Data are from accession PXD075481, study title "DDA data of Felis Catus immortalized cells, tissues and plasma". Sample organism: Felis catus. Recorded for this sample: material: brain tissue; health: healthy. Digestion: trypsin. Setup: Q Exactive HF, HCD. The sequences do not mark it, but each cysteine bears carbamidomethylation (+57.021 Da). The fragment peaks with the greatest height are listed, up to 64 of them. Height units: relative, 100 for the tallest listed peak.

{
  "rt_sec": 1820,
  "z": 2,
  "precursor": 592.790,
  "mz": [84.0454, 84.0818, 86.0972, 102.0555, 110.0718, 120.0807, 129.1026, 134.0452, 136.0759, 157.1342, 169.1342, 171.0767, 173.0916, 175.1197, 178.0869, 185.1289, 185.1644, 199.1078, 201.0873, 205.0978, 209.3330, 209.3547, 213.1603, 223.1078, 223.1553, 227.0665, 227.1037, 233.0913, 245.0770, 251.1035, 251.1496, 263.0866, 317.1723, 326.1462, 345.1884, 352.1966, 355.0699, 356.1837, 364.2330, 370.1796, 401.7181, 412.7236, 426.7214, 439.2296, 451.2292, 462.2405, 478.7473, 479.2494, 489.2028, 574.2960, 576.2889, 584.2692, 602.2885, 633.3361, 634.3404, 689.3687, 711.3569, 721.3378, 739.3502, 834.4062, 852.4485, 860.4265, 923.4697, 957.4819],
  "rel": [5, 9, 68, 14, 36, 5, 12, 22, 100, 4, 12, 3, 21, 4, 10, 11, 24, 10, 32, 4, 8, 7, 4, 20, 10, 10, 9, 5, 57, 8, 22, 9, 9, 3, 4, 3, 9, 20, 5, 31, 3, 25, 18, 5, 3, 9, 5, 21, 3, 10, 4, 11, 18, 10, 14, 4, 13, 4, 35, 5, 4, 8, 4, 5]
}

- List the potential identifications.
  TCAIYGAICR - probable, 95%

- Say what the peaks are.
  86.0972 (imm(L/I)) | 136.0759 (imm(Y)) | 175.1197 (y1+) | 370.1796 (y6++) | 426.7214 (y7++) | 462.2405 (y8++) | 576.2889 (y5+) | 584.2692 (precursor-NH3++) | 739.3502 (y6+) | 923.4697 (y8+)

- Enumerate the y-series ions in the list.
  y1, y5, y6, y7 and y8.

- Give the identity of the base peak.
  That's imm(Y) at m/z 136.0759, in other words the immonium ion of tyrosine.

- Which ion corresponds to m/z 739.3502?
  The ion at m/z 739.3502 is y6+, corresponding to the last 6 residues (YGAICR), charge 1+.

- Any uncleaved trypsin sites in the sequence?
  It has none.